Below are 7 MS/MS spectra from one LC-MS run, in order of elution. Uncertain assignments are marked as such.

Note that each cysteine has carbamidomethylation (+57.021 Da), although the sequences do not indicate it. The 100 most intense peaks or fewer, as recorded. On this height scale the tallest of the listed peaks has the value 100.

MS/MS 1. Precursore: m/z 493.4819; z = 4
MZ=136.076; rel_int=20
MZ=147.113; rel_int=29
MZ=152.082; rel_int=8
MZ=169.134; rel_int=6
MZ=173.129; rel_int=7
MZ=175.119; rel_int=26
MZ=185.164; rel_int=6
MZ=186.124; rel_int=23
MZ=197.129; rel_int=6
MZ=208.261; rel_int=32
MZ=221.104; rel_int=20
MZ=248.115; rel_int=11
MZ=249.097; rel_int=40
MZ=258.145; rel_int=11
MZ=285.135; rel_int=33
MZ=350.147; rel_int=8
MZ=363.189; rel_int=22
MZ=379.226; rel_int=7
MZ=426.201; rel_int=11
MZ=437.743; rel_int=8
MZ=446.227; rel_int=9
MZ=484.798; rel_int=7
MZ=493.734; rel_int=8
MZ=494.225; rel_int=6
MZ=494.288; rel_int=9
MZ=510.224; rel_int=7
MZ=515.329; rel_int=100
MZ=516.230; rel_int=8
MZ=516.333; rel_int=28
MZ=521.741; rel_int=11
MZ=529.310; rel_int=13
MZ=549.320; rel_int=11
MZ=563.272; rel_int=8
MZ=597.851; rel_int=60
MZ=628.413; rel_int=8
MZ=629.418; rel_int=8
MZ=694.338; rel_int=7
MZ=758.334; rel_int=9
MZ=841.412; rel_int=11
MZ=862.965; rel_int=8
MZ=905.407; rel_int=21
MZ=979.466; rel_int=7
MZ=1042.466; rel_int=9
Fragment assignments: 147.113 is y1 | 248.115 is b2-H2O | 249.097 is b2-NH3 | 258.145 is y2-H2O | 285.135 is b5++ | 350.147 is b3-NH3 | 363.189 is y3 | 446.227 is y4-CH4SO | 510.224 is y4 | 521.741 is y8++ | 694.338 is y6-CH4SO | 758.334 is y6 | 841.412 is y7-CH4SO | 905.407 is y7 | 1042.466 is y8
Best candidate: QHTTTNVFHFTFM[+15.9949]SEK
Probability correct: 0.90
Precursor error: -0.4 ppm
Bond coverage: 7 of 15
Species: Homo sapiens

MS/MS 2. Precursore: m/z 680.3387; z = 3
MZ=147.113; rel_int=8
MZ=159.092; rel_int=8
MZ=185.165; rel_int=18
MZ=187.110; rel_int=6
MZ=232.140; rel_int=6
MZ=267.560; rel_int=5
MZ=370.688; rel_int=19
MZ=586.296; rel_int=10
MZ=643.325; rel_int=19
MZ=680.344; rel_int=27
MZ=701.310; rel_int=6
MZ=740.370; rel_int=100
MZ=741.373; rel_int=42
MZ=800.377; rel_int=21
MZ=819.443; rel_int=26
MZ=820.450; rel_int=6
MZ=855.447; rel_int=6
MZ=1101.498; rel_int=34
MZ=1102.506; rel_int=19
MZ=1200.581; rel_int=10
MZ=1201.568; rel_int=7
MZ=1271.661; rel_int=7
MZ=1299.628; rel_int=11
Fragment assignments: 187.110 is internal VS | 232.140 is y2 | 370.688 is y8++ | 586.296 is y6 | 643.325 is y7 | 701.310 is b7 | 740.370 is y8 | 741.373 is y8 M+1 | 800.377 is b8 | 1101.498 is b11 | 1102.506 is b11 M+1 | 1200.581 is b12 | 1299.628 is b13
Best candidate: DRPGGSMVVSDVVPGGPAEGR
Probability correct: 0.90
Precursor error: +2.0 ppm
Bond coverage: 8 of 20
Species: Homo sapiens

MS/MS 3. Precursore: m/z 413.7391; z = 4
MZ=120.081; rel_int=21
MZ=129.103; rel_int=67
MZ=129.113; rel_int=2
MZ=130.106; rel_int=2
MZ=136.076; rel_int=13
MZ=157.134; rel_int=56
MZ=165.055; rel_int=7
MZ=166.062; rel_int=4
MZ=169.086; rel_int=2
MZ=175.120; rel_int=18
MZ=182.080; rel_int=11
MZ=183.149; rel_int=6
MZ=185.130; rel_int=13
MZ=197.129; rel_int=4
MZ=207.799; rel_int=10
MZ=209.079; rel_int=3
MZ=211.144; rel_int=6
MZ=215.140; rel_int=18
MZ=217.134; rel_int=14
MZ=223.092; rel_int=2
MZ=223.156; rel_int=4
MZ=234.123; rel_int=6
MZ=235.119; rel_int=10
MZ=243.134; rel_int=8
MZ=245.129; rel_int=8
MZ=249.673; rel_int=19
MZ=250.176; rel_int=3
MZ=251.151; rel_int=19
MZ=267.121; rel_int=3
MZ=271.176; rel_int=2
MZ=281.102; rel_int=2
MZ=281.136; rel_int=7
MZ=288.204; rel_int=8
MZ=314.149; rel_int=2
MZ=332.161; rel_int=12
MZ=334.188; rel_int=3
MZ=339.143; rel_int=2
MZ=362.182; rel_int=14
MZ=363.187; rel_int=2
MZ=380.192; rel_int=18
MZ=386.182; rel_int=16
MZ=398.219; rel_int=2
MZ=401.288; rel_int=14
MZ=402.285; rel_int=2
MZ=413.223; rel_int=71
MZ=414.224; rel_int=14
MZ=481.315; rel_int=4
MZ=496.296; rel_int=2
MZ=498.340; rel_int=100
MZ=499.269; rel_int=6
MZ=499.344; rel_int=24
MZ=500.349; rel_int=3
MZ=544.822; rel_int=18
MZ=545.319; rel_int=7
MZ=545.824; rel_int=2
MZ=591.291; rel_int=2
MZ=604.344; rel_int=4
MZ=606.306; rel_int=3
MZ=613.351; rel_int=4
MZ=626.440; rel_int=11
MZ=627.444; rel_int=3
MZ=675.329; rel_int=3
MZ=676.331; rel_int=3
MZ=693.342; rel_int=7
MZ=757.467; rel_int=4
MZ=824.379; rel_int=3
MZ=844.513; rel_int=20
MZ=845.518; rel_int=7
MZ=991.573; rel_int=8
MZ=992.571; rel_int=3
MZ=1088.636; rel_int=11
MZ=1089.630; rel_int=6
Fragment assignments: 120.081 is F immonium | 129.113 is R immonium | 157.134 is a2 | 175.120 is y1 | 183.149 is internal PL-CO | 185.130 is b2 | 211.144 is internal PL | 215.140 is internal LE-CO | 217.134 is internal PF-CO | 223.156 is internal LH-CO | 235.119 is internal HP | 243.134 is internal LE | 245.129 is internal PF | 249.673 is y4++ | 250.176 is y4++ M+1 | 251.151 is internal LH | 271.176 is y2-NH3 | 288.204 is y2 | 314.149 is internal PFS-H2O | 332.161 is internal PFS | 362.182 is internal ELH-H2O | 363.187 is internal ELH-H2O M+1 | 380.192 is internal ELH | 401.288 is y3 | 481.315 is y4-NH3 | 496.296 is y8++ | 498.340 is y4 | 499.344 is y4 M+1 | 500.349 is y4 M+2 | 544.822 is y9++ | 545.319 is y9++ M+1 | 545.824 is y9++ M+2 | 604.344 is y10-H2O++ | 613.351 is y10++ | 626.440 is y5 | 627.444 is y5 M+1 | 757.467 is y6 | 844.513 is y7 | 845.518 is y7 M+1 | 991.573 is y8 | 992.571 is y8 M+1 | 1088.636 is y9 | 1089.630 is y9 M+1
Best candidate: ALELHPFSMKPLLR
Probability correct: 0.99
Precursor error: -0.4 ppm
Bond coverage: 11 of 13
Species: Homo sapiens

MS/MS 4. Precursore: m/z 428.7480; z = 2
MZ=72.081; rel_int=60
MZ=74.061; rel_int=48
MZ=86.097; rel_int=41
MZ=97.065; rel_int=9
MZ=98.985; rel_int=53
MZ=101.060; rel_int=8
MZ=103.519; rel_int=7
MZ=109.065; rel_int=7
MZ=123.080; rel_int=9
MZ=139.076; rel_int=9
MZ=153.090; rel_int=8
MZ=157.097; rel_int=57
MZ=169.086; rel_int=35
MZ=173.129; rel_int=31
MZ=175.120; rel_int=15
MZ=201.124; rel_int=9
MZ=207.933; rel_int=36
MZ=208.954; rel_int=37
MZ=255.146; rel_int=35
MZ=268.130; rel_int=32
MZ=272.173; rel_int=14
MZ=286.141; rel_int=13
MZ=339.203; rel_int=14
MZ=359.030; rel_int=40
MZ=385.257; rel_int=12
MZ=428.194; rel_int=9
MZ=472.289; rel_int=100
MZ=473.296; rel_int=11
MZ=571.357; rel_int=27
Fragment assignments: 72.081 is V immonium | 74.061 is T immonium | 157.097 is b2 | 175.120 is y1 | 255.146 is y2-NH3 | 268.130 is internal GVE-H2O | 272.173 is y2 | 286.141 is internal GVE | 472.289 is y4 | 473.296 is y4 M+1
Best candidate: VGVEVTPR
Probability correct: 0.70
Alternatives: VGEVVTPR, 0.10
The peaks leave doubt about the order of one residue pair.

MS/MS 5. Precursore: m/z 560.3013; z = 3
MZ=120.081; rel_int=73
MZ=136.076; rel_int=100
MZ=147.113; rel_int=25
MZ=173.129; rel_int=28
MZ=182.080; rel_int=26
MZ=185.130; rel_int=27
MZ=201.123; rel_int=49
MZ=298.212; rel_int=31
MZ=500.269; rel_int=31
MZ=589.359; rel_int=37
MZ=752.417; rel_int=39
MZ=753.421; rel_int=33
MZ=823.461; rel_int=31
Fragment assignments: 136.076 is Y immonium | 147.113 is y1 | 500.269 is b5 | 589.359 is y5 | 752.417 is y6 | 753.421 is y6 M+1 | 823.461 is y7
Best candidate: LGLTDINEAYVETLK
Probability correct: 0.90
Precursor error: -0.3 ppm
Bond coverage: 5 of 14
Species: Homo sapiens

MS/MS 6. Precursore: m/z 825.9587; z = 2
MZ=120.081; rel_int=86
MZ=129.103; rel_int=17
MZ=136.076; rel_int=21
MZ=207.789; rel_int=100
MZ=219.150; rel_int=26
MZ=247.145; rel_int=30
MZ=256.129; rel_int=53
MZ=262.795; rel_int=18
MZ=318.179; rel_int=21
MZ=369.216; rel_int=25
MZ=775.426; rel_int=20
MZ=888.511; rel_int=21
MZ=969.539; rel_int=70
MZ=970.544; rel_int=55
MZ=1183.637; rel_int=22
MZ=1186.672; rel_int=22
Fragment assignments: 120.081 is F immonium | 129.103 is y1-H2O | 219.150 is a2 | 247.145 is b2 | 318.179 is b3 | 775.426 is y7 | 888.511 is y8 | 1186.672 is y11
Best candidate: FVAFGQLIEGTEVLK
Probability correct: 0.90
Precursor error: -0.0 ppm
Bond coverage: 5 of 14
Species: Homo sapiens

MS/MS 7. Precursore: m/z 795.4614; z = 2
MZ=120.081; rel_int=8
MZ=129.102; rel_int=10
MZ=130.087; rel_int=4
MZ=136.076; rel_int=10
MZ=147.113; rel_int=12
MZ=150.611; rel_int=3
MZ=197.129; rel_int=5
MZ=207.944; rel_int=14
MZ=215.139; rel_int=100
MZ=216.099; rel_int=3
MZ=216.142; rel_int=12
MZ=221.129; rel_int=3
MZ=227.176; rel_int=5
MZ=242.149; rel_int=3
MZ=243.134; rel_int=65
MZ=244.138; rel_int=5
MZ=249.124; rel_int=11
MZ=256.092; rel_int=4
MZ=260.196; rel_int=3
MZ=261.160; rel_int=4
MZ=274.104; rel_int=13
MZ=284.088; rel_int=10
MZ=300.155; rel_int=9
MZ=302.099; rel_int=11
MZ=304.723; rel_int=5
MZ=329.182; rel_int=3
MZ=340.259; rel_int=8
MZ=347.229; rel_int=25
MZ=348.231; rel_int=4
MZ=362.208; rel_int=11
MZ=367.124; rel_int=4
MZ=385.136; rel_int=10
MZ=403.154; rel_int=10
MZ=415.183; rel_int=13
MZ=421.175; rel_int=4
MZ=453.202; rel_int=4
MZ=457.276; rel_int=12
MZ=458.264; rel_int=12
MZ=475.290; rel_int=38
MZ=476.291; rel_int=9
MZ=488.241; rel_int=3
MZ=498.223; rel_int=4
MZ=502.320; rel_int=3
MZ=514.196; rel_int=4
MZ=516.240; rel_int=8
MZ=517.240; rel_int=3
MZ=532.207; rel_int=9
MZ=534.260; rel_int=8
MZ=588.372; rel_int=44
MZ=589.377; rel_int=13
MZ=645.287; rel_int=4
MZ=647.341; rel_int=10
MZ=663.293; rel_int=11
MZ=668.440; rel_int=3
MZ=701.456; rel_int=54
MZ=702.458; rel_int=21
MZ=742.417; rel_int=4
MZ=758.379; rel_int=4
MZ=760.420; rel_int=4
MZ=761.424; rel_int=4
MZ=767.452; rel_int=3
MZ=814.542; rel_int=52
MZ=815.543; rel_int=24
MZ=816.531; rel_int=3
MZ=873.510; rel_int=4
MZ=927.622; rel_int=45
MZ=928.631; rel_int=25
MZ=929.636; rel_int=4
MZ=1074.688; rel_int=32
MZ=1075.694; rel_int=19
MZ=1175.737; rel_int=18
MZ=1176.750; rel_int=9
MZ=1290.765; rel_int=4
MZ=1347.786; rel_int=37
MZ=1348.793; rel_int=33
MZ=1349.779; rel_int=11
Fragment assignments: 120.081 is F immonium | 129.102 is y1-H2O | 130.087 is y1-NH3 | 147.113 is y1 | 215.139 is a2 | 216.099 is internal QS | 216.142 is a2 M+1 | 221.129 is internal TF-CO | 227.176 is internal LL | 242.149 is internal IQ | 243.134 is b2 | 244.138 is b2 M+1 | 249.124 is internal TF | 256.092 is internal GDT-H2O | 260.196 is y2 | 261.160 is internal FL | 274.104 is internal GDT | 284.088 is internal EGD-H2O | 300.155 is b3 | 302.099 is internal EGD | 329.182 is internal IQS | 340.259 is internal LLL | 347.229 is y3 | 348.231 is y3 M+1 | 362.208 is internal TFL | 415.183 is b4 | 421.175 is internal GDTF | 457.276 is y4-H2O | 458.264 is y4-NH3 | 475.290 is y4 | 476.291 is y4 M+1 | 498.223 is b5-H2O | 588.372 is y5 | 589.377 is y5 M+1 | 645.287 is b6-H2O | 663.293 is b6 | 701.456 is y6 | 702.458 is y6 M+1 | 758.379 is b7-H2O | 814.542 is y7 | 815.543 is y7 M+1 | 927.622 is y8 | 928.631 is y8 M+1 | 929.636 is y8 M+2 | 1074.688 is y9 | 1075.694 is y9 M+1 | 1175.737 is y10 | 1176.750 is y10 M+1 | 1290.765 is y11 | 1347.786 is y12 | 1348.793 is y12 M+1
Best candidate: LEGDTFLLLIQSLK
Probability correct: 0.99
Precursor error: +0.4 ppm
Bond coverage: 12 of 13
Species: Homo sapiens

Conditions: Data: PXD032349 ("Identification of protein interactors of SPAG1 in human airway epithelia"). The sample material stems from Homo sapiens. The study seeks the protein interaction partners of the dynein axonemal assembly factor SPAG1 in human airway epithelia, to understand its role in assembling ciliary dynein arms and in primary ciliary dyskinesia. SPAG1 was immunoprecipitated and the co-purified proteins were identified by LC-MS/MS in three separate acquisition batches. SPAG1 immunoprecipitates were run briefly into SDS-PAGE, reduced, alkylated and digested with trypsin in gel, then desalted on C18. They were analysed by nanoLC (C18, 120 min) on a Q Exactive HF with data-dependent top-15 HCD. Proteolysis: trypsin. Acquisition: HCD on Q Exactive HF.